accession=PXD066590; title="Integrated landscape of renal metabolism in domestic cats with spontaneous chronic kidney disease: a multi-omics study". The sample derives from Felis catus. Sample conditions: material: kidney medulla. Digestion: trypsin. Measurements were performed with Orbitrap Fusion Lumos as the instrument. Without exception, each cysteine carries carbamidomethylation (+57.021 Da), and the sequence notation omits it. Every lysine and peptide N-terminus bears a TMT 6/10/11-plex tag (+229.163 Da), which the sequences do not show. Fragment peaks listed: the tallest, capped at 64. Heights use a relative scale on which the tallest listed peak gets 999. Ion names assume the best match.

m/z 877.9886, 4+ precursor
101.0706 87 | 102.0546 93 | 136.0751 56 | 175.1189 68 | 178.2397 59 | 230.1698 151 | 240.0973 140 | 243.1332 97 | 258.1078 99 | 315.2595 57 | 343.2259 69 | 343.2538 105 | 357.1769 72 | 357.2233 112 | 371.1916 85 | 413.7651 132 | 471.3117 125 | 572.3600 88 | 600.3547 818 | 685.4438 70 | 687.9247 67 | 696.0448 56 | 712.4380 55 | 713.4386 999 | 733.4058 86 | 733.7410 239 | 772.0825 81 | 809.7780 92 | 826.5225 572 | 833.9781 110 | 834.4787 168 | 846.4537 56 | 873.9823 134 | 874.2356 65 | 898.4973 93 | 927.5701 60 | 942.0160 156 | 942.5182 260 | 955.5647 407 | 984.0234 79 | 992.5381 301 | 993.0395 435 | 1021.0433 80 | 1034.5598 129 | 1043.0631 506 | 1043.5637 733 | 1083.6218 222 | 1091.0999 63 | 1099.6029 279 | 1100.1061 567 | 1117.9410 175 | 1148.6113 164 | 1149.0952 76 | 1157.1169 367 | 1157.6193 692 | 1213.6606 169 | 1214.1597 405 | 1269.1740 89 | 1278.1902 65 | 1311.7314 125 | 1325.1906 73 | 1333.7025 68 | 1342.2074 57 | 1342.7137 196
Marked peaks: y1 +R = 175.1189, y7++ = 687.9247, y9++ +YE = 833.9781, y10++ +E = 898.4973, y11++ +S = 942.0160, y12++ +T = 992.5381, y13++ +T = 1043.0631, y14++ +I = 1099.6029, y14+++ = 733.4058, y15++ +D = 1157.1169, y16++ +L = 1213.6606, y18++ +EQ = 1342.2074, b1 +I = 343.2538, b2 +Q = 471.3117, b3 +E = 600.3547, b4 +I = 713.4386, b5 +I = 826.5225, b6 +E = 955.5647, b7 +Q = 1083.6218, b9 +LD = 1311.7314, y12-NH3++ = 984.0234, y14-NH3++ = 1091.0999, y15-NH3++ = 1148.6113, y17-NH3++ = 1269.1740, y18-NH3++ = 1333.7025, a1 = 315.2595, a3 = 572.3600, a4 = 685.4438, a6 = 927.5701, int. QE-H2O = 240.0973, int. EI = 243.1332, int. QE = 258.1078, int. QLD = 357.1769, int. QEI = 371.1916, immonium Q = 101.0706, immonium E = 102.0546, immonium Y = 136.0751, whole tag = 230.1698, y9++ 13C = 834.4787, y11++ 13C = 942.5182, y12++ 13C = 993.0395, y13++ 13C = 1043.5637, y14++ 13C = 1100.1061, y15++ 13C = 1157.6193, y16++ 13C = 1214.1597
Proposed peptide: IQEIIEQLDITTSEYEKEKLNER
P(correct): 0.99
Lower-ranked matches: nothing close
Elemental formula: C146[13C]12H261N34[15N]3O51; Monoisotopic mass: 3507.9281 Da; Mass error: -0.8 ppm; Bonds covered: 16 of 22; From protein: 60 kDa heat shock protein, mitochondrial (A0ABI7YC12); Position in protein: 361-383; Protein's organism: Felis catus; Precursor neutral mass: 3507.925 Da